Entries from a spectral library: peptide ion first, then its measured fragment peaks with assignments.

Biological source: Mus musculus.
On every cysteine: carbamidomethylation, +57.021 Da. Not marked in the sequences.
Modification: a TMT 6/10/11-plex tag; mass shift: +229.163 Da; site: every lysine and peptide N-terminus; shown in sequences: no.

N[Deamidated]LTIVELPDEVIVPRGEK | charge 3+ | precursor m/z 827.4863
110.072 : 36
120.081 : 13
133.043 : 12
136.076 : 42
156.077 : 10
173.150 : 10
181.098 : 11
183.150 : 16
186.153 : 11
187.145 : 15 "internal LT-CO"
197.129 : 18 "internal VP"
201.124 : 26 "internal VE-CO"
213.087 : 28 "internal PD"
213.160 : 11 "internal IV"
215.140 : 32 "internal LT"
229.119 : 30 "internal VE"
230.171 : 100 "whole tag"
243.134 : 13 "internal EL"
248.181 : 40
273.213 : 19
292.130 : 15
312.156 : 9
342.130 : 41 "internal PDE"
342.203 : 12 "internal IVE"
345.198 : 95 "b1"
376.276 : 27 "y1"
408.251 : 15 "y5++"
413.203 : 10
430.287 : 19 "a2"
441.198 : 29 "internal PDEV"
458.282 : 43 "b2"
515.303 : 16
521.251 : 12
531.333 : 12 "a3"
541.320 : 22 "b3-H2O"
554.283 : 15 "internal PDEVI"
559.330 : 86 "b3"
562.341 : 24 "y3"
563.862 : 18 "y8++"
574.302 : 59
628.385 : 29 "y9++"
644.419 : 16 "a4"
654.404 : 15 "b4-H2O"
672.414 : 67 "b4"
695.366 : 16
734.424 : 19 "y11++"
734.925 : 21 "y11++ iso1"
771.484 : 46 "b5"
798.469 : 58 "y5-NH3"
815.497 : 25 "y5"
872.538 : 10 "a6"
897.538 : 13 "y6-NH3"
900.526 : 85 "b6"
914.563 : 12 "y6"
917.457 : 10
1013.609 : 37 "b7"
1027.653 : 12 "y7"
1101.641 : 12
1147.597 : 11
1255.758 : 18 "y9"
1313.719 : 11
1467.840 : 52 "y11"
1580.928 : 10 "y12"
1710.973 : 11
Chance of being right: 0.99